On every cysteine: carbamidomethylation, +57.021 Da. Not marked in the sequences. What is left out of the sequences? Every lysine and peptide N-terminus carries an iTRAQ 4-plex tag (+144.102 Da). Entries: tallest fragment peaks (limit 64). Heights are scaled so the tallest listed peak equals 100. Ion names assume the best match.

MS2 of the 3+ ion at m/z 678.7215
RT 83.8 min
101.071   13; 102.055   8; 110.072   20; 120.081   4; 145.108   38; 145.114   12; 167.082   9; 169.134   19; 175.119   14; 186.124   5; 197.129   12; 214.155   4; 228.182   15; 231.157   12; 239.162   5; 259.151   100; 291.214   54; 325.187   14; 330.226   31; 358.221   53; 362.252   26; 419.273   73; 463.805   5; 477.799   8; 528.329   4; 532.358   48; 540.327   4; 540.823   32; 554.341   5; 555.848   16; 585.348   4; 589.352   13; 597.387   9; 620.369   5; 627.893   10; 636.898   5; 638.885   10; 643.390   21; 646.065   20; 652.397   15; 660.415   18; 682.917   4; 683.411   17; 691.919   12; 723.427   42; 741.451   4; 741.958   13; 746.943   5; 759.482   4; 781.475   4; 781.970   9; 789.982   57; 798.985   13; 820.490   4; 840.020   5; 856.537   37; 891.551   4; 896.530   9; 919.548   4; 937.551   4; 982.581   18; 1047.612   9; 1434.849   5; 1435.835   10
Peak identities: 291.214 [y1] | 362.252 [y2] | 419.273 [y3] | 532.358 [y4] | 660.415 [y5] | 759.482 [y6] | 856.537 [y7] | 259.151 [b1] | 358.221 [b2] | 554.341 [b4] | 477.799 [b6^2] | 643.390 [y5-NH3] | 982.581 [y9-H3PO4] | 627.893 [y10-H3PO4^2] | 691.919 [y11-H3PO4^2] | 741.451 [y12-H3PO4^2] | 789.982 [y13-H3PO4^2] | 540.823 [b8-H3PO4^2] | 589.352 [b9-H3PO4^2] | 638.885 [b10-H3PO4^2] | 231.157 [a1] | 330.226 [a2] | 646.065 [prec-H3PO4^3] | 169.134 [internal-VP-CO] | 197.129 [internal-VP] | 325.187 [internal-PVQ] | 597.387 [internal-PVQK] | 101.071 [Imm-Q] | 145.108 [whole tag]
First choice: NVPVQKGS(ph)PVQLGAK, 0.99
Molecular formula: C79[13C]9H153N23[15N]3O26P; Calculated mass: 2033.1400 Da; Intensity explained: 71%; Taxon: Mus musculus; Neutral mass: 2033.143 Da

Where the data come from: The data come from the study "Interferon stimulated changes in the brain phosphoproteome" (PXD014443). Source species: Mus musculus. Experimental condition: material: primary astrocytes; extract: singly phosphorylated peptides; fraction: 2. enzyme=trypsin. What were the spectra measured on? Q Exactive.